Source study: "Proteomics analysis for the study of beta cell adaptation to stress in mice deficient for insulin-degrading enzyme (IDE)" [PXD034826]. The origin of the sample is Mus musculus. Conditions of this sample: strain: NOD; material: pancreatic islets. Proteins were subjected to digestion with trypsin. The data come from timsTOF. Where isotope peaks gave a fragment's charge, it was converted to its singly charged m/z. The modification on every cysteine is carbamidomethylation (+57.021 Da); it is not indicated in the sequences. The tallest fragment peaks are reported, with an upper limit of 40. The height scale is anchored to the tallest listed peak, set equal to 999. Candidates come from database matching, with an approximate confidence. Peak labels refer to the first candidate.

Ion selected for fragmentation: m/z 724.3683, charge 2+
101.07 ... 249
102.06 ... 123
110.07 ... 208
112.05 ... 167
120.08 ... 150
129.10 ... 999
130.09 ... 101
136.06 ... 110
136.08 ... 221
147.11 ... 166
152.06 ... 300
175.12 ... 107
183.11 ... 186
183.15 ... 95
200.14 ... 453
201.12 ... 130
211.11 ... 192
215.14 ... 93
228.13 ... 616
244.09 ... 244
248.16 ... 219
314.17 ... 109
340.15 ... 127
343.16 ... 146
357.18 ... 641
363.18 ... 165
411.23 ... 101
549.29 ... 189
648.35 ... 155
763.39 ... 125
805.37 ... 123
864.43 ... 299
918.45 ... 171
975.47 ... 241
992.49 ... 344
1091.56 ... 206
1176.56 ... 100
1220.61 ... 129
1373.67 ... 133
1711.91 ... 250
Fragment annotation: {"147.11": "y1 +K", "248.16": "y2 +T", "549.29": "y5 +SVD", "648.35": "y6 +V", "763.39": "y7 +D", "864.43": "y8 +T", "992.49": "y9 +Q", "1091.56": "y10 +V", "1220.61": "y11 +E", "228.13": "b2 +IN", "357.18": "b3 +E", "129.10": "y1-H2O", "130.09": "y1-NH3", "975.47": "y9-NH3", "211.11": "b2-NH3", "340.15": "b3-NH3", "200.14": "a2", "244.09": "internal NE", "343.16": "internal NEV", "101.07": "Q immonium", "102.06": "E immonium"}
Ranking:
1) INEVQTDVSVDTK [0.99]
Calculated mass: 1446.7202 Da
Error: +1.3 ppm
Intensity explained: 67%
Bond coverage: 9 of 12
Species: Mus musculus
Order taken from the database: I1-N2, S9-D11